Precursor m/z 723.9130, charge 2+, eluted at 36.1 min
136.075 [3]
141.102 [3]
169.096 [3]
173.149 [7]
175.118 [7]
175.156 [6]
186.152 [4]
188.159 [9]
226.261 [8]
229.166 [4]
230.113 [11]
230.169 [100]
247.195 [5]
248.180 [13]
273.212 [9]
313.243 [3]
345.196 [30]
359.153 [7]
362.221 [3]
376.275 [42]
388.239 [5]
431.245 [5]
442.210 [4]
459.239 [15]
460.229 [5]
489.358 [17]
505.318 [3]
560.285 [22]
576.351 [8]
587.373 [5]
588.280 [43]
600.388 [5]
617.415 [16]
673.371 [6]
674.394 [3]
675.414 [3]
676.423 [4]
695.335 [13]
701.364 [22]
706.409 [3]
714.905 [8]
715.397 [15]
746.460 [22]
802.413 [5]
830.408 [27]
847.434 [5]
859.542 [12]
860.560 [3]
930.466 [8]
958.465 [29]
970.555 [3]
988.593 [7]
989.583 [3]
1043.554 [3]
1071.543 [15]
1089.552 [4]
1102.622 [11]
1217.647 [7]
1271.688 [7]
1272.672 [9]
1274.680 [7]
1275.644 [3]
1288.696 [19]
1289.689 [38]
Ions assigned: y1 = 376.275, y2 = 489.358, y3 = 617.415, y4 = 746.460, y5 = 859.542, y6 = 988.593, y7 = 1102.622, b1 = 345.196, b2 = 459.239, b3 = 588.280, b4 = 701.364, b5 = 830.408, b6 = 958.465, b7 = 1071.543, y3-17 = 600.388, b2-17 = 442.210, a2 = 431.245, a3 = 560.285, a4 = 673.371, a5 = 802.413, a6 = 930.466, a7 = 1043.554, precursor-18(2+) = 714.905, precursor-17(2+) = 715.397, intact tag = 230.169
Suggested sequence: [TMT6plex]-DNEIEQLK[TMT6plex]
ID confidence: confident
Modifications: a TMT 6/10/11-plex tag on the N-terminus and a TMT 6/10/11-plex tag on K8; Elemental formula: C57[13C]8H109N13[15N]2O21; Mass error: -1.2 ppm; Cleavages seen: 7 of 7; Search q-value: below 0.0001; Observed mass: 1445.811 Da; Residues whose order the peaks leave open: none

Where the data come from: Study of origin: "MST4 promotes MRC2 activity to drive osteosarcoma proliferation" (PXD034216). The sample was obtained from Homo sapiens. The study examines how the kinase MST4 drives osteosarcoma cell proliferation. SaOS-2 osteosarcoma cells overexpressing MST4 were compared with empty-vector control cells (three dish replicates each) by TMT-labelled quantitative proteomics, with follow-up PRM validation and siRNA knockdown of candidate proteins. The sample: strain: SaOS-2; material: osteosarcoma cells; tmt mix: MST4 overexpression and empty vector control, three replicates each. Digested with trypsin. Instrument: Orbitrap Fusion; fragmentation: HCD.